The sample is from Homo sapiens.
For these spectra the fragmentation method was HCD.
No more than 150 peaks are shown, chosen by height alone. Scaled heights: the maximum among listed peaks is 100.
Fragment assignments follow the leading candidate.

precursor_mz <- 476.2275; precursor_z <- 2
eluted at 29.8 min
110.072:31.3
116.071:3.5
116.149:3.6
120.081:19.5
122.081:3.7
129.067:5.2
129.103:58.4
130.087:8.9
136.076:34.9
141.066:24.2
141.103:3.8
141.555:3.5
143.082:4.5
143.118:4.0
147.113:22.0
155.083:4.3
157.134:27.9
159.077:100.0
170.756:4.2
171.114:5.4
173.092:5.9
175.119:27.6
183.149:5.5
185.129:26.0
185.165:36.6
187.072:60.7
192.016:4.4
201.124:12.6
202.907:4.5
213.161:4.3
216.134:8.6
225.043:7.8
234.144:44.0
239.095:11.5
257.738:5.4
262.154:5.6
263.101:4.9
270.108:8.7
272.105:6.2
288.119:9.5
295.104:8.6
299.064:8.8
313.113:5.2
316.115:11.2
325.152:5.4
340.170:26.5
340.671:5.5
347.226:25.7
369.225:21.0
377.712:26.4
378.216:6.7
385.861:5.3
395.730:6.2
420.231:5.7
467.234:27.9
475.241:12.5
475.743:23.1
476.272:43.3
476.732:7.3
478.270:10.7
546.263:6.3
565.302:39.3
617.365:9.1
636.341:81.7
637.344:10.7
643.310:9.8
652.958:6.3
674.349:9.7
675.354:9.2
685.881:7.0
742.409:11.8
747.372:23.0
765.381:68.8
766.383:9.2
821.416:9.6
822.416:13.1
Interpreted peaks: 147.113: y(1) +K; 234.144: y(2) +S; 347.226: y(3) +I; 478.270: y(4) +M; 565.302: y(5) +S; 636.341: y(6) +A; 765.381: y(7) +E; 187.072: b(2) +DA; 316.115: b(3) +E; 129.103: y(1)-H2O; 130.087: y(1)-NH3; 216.134: y(2)-H2O; 747.372: y(7)-H2O; 159.077: a(2); 288.119: a(3); 201.124: internal IS; 637.344: y(6) isotope; 766.383: y(7) isotope
Peptide call: DAEASMISK
Confidence in the match: almost certain
Lower-ranked matches: none found
Modified residues: none
Monoisotopic mass: 950.4379 Da
Intensity explained: 47%
Species: Homo sapiens
Stretches of unproven order: D1-A2